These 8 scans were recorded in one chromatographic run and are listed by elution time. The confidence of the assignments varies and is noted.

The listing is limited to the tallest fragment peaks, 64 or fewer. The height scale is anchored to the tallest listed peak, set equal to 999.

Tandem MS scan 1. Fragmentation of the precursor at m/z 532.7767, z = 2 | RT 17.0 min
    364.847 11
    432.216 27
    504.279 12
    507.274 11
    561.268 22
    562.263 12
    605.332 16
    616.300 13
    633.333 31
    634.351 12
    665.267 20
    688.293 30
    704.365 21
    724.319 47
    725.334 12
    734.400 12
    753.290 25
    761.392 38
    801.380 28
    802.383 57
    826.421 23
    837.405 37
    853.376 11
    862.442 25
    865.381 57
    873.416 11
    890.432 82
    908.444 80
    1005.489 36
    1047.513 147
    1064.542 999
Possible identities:
1. RALYEAGER | near certain, 99%
Peak identities: [(432.216, "y4"), (561.268, "y5"), (616.300, "b5-NH3"), (633.333, "b5"), (704.365, "b6"), (724.319, "y6"), (761.392, "b7"), (837.405, "y7"), (862.442, "a8"), (873.416, "b8-NH3"), (890.432, "b8"), (908.444, "y8"), (1064.542, "precursor")]

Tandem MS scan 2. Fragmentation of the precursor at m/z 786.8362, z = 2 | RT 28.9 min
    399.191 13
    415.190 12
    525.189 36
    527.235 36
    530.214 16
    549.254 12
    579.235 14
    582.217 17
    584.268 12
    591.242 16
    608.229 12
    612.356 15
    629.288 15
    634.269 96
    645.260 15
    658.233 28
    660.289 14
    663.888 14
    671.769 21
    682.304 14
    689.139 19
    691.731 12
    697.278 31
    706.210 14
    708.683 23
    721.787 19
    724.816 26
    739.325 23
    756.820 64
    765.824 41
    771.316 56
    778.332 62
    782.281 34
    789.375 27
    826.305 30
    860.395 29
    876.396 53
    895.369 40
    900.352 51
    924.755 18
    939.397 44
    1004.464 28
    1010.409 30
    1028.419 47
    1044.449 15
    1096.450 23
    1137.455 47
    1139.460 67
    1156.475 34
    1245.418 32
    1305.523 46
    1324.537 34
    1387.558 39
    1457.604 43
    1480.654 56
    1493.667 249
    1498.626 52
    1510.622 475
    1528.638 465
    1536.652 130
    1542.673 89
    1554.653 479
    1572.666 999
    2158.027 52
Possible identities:
1. SVTEQGAELSNEER plus an aluminium ion in place of three protons (+23.958 Da), site not determined | toss-up, 40%
2. something else | toss-up, 60%
Peak identities: [(399.191, "b4-H2O"), (415.190, "y3-H2O"), (527.235, "b5-H2O"), (530.214, "y4-NH3"), (584.268, "b6-H2O"), (634.269, "y5"), (778.332, "precursor-NH3(2+)"), (826.305, "b8"), (900.352, "y7"), (939.397, "b9"), (1010.409, "y9-H2O"), (1028.419, "y9"), (1139.460, "y10-NH3"), (1156.475, "y10"), (1572.666, "precursor")]

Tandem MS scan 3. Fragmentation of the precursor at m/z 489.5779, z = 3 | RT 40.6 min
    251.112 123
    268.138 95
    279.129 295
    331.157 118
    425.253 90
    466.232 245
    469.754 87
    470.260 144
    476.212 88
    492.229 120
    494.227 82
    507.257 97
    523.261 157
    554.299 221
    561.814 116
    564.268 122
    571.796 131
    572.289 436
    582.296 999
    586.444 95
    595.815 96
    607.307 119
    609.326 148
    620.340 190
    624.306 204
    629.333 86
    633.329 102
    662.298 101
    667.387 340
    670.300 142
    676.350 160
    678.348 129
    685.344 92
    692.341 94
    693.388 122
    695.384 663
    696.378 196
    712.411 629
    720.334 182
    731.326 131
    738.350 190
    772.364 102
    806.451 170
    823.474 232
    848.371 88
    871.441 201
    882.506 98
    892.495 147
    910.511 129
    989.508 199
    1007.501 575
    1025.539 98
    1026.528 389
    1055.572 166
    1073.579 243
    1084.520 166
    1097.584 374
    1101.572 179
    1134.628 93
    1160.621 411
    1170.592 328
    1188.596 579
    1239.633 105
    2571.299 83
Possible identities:
1. QRPAEIKDYSPY | near certain, 99%
Peak identities: [(268.138, "b2-NH3"), (279.129, "y2"), (469.754, "b8(2+)"), (554.299, "a5"), (582.296, "b5"), (667.387, "a6"), (678.348, "b6-NH3"), (695.384, "b6"), (772.364, "y6"), (806.451, "b7-NH3"), (823.474, "b7"), (1101.572, "b9"), (1170.592, "b10-H2O"), (1188.596, "b10")]

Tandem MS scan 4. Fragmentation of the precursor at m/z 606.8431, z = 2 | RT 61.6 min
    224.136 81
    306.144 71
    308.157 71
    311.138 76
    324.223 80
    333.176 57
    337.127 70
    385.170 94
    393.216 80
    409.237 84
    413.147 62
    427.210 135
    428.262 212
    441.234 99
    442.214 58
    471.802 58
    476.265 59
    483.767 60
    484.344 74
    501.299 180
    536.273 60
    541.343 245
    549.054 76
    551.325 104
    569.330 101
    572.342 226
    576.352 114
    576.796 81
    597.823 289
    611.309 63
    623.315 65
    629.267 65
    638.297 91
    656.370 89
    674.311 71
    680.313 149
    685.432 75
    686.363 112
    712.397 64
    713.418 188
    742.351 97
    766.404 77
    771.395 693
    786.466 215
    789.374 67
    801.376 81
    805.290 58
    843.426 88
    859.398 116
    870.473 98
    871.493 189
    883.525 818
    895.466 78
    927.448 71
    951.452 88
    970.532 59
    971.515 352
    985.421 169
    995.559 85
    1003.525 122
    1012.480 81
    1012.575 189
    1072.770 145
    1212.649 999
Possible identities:
1. SLEPTLAVSAPK | near certain, 99%
Peak identities: [(441.234, "int. LEPT"), (501.299, "y5"), (569.330, "int. PTLAVS"), (572.342, "y6"), (685.432, "y7"), (712.397, "b7"), (786.466, "y8"), (883.525, "y9"), (995.559, "y10-NH3"), (1012.575, "y10")]

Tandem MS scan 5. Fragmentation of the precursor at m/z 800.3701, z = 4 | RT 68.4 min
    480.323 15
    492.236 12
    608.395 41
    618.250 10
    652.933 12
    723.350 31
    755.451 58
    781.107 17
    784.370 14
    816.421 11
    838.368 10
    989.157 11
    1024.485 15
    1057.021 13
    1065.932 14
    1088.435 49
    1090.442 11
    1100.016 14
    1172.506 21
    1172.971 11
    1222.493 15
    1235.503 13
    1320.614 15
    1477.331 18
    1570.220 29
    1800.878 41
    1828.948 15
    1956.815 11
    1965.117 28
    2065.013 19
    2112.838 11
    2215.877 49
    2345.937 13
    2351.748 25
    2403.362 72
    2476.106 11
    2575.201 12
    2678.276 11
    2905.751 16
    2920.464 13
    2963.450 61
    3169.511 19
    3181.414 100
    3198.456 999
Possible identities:
1. RPIIQFVESGDDKNSNYFSM[Dioxidation]DSM[Oxidation]EGKR | toss-up, 40%
2. something else | toss-up, 60%
Peak identities: [(480.323, "b4"), (608.395, "b5"), (618.250, "y10(2+)"), (652.933, "y16(3+)"), (723.350, "y6"), (755.451, "b6"), (838.368, "y7"), (1088.435, "y9"), (1172.971, "y20(2+)"), (1222.493, "y21(2+)"), (1235.503, "y10"), (1800.878, "b16"), (1956.815, "y16"), (2215.877, "y19"), (2476.106, "b21")]

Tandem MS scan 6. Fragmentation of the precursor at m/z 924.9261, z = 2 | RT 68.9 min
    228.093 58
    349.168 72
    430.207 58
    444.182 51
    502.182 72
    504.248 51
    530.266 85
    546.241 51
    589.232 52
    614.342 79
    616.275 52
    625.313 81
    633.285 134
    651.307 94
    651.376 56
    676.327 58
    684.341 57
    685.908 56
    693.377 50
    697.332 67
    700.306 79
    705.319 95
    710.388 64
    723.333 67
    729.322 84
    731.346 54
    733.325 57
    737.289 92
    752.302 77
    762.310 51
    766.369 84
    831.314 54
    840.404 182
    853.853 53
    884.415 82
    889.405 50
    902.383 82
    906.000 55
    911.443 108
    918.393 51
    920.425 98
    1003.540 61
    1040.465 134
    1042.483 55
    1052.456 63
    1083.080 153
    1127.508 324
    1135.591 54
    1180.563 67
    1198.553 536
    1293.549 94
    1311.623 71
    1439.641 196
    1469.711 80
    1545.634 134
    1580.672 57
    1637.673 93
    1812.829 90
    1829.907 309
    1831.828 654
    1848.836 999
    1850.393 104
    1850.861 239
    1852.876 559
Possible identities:
1. EYSGTIASEANTYLN[Deamidated]SK | very likely, 90%
Peak identities: [(349.168, "y3"), (625.313, "y5"), (633.285, "b6-H2O"), (651.307, "b6"), (840.404, "y7"), (911.443, "y8"), (1040.465, "y9"), (1127.508, "y10"), (1180.563, "y11-H2O"), (1198.553, "y11"), (1311.623, "y12"), (1469.711, "y14"), (1848.836, "precursor")]

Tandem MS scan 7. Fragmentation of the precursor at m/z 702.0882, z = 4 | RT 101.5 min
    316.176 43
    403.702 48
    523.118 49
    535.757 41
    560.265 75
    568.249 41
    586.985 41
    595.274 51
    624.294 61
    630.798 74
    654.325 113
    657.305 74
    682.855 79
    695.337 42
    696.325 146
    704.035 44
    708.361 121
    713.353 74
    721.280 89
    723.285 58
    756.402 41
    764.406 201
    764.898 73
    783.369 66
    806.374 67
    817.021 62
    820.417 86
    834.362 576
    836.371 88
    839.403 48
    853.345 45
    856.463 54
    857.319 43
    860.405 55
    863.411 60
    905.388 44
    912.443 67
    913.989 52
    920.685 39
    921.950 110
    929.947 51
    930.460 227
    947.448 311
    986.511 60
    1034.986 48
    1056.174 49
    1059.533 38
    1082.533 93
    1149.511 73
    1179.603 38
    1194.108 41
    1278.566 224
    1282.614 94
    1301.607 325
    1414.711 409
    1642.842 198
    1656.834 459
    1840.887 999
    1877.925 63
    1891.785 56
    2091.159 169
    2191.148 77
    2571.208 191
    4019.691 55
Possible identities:
1. SM[Oxidation]GGKEDLIW[Oxidation]ELLNQAQEHFGKDK | toss-up, 40%
2. something else | toss-up, 60%
Peak identities: [(696.325, "b12(2+)"), (721.280, "b7"), (764.406, "y13(2+)"), (806.374, "a8"), (820.417, "y14-NH3(2+)"), (834.362, "b8"), (929.947, "y15(2+)"), (947.448, "b9"), (986.511, "y16(2+)"), (1059.533, "y9"), (1149.511, "b10"), (1278.566, "b11"), (1301.607, "y11"), (1414.711, "y12"), (1656.834, "y14"), (1840.887, "y15-H2O")]

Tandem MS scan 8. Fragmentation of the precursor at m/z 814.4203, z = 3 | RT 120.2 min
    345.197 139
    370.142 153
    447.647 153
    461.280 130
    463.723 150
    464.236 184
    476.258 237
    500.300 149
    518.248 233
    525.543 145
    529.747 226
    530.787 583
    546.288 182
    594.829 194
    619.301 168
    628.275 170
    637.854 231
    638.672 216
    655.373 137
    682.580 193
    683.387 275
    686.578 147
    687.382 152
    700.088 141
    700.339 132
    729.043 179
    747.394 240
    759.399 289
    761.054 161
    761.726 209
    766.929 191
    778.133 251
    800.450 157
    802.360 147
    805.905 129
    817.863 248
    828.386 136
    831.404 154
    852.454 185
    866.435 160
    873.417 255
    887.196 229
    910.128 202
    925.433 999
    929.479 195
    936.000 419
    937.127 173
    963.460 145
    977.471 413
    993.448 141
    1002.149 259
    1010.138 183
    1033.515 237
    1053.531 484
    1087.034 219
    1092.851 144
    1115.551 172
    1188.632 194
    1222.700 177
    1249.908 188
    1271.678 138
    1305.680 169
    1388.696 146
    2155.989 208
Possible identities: none found

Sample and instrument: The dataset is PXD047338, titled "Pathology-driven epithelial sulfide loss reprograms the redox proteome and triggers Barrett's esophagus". The sample analysed here came from Homo sapiens. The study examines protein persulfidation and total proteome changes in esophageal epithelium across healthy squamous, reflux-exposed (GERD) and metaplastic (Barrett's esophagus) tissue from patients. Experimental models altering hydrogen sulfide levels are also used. The sample: material: esophageal biopsy. Digestion: trypsin. Acquired on timsTOF Pro 2.